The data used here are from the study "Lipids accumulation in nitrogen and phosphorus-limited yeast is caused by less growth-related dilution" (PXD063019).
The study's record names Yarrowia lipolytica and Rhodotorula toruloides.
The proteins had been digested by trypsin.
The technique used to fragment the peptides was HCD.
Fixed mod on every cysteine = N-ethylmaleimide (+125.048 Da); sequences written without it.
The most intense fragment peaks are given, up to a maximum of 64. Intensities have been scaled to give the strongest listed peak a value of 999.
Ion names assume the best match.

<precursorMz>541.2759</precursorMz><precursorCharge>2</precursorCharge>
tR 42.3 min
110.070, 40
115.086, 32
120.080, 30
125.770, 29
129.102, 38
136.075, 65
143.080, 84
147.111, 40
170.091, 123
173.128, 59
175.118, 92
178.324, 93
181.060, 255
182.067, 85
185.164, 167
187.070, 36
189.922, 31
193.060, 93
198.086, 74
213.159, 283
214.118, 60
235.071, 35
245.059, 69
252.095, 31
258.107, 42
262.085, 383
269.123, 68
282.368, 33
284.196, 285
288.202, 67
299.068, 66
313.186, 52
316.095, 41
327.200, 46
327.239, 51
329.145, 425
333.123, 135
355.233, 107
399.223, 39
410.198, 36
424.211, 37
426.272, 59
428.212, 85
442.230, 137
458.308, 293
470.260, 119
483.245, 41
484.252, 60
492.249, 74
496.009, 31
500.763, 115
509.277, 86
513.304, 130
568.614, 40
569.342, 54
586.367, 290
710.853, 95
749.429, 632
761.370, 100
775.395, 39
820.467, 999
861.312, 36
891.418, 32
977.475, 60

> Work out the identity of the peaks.
| m/z | ion |
|---|---|
| 175.12 | y1 +R |
| 288.20 | y2 +L |
| 458.31 | y4 +GL |
| 586.37 | y5 +Q |
| 749.43 | y6 +Y |
| 820.47 | y7 +A |
| 484.25 | y8 2+ +M(+15.99) |
| 262.09 | b2 +NM(+15.99) |
| 333.12 | b3 +A |
| 569.34 | y5-NH3 |
| 198.09 | b2-CH4SO |
| 245.06 | b2-NH3 |
| 269.12 | b3-CH4SO |
| 316.10 | b3-NH3 |
| 509.28 | prec-CH4SO 2+ |
| 284.20 | GLL internal |
| 136.08 | immonium Y |

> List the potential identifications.
* NM(+15.99)AYQGLLR - near certain

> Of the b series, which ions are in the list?
b2 and b3.